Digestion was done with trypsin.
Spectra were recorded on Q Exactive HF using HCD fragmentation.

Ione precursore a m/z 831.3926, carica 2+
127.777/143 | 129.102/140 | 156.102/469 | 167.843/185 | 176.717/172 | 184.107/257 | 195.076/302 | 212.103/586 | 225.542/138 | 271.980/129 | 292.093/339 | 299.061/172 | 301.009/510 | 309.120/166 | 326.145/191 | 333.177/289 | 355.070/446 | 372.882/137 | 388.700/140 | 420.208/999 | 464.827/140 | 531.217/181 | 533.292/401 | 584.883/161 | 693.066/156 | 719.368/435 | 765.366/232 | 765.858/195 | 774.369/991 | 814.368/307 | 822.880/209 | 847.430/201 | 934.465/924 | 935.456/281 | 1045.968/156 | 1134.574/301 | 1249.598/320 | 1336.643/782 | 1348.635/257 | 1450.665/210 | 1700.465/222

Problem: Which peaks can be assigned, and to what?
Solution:
333.177: y3 +GEK
420.208: y4 +S
533.292: y5 +L
719.368: y6 +W
847.430: y7 +Q
934.465: y8 +S
1134.574: y9 +K[Lactyl]
1249.598: y10 +D
1336.643: y11 +S
1450.665: y12 +N
774.369: y13^2 +P
212.103: b2 +NP
326.145: b3 +N
129.102: y1-H2O
765.366: y13-H2O^2
765.858: y13-NH3^2
195.076: b2-NH3
309.120: b3-NH3
184.107: a2
822.880: p-NH3^2

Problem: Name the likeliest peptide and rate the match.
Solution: NPNSDK[Lactyl]SQWLSGEK
Certainty: 90%
Alternative assignments: -

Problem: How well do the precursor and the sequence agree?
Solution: Error +0.8 ppm vs. calculated m/z 831.3919.

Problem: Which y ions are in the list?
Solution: y3, y4, y5, y6, y7, y8, y9, y10, y11, y12 and y13.

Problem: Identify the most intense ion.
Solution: What appears at m/z 420.208 is y4, namely the last 4 residues (SGEK), charge 1+.